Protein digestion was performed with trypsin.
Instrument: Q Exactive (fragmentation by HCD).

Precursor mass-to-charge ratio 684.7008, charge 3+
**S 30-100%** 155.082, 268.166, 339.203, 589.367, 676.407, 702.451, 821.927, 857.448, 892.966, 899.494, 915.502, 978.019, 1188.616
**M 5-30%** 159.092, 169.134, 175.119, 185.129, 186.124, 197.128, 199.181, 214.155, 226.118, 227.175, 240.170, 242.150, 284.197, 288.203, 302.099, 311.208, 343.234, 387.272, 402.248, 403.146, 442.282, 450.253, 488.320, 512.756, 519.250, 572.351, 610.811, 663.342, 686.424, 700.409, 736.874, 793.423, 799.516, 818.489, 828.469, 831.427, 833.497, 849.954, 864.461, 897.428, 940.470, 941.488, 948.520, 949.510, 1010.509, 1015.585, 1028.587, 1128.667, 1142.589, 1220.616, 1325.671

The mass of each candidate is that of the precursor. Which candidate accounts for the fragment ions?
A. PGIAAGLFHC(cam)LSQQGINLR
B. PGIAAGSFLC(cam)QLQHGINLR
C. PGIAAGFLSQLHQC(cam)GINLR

A, sequence PGIAAGLFHC(cam)LSQQGINLR.

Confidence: very strong, 99%
Identified fragments:
ion	m/z
b(2)+	155.08
y(1)+	175.12
internal IA	185.13
a(3)+	240.17
internal GIA	242.15
b(3)+	268.17
y(2)+	288.20
a(4)+	311.21
b(4)+	339.20
y(3)+	402.25
b(10)++	512.76
y(5)+	572.35
y(11)++	663.34
y(6)+	700.41
y(12)++	736.87
y(13)++	793.42
y(14)++	821.93
y(7)+	828.47
y(15)++	857.45
y(16)++	892.97
y(8)+	915.50
y(17)++	949.51
y(18)++	978.02
y(9)+	1028.59
y(10)+	1188.62
y(11)+	1325.67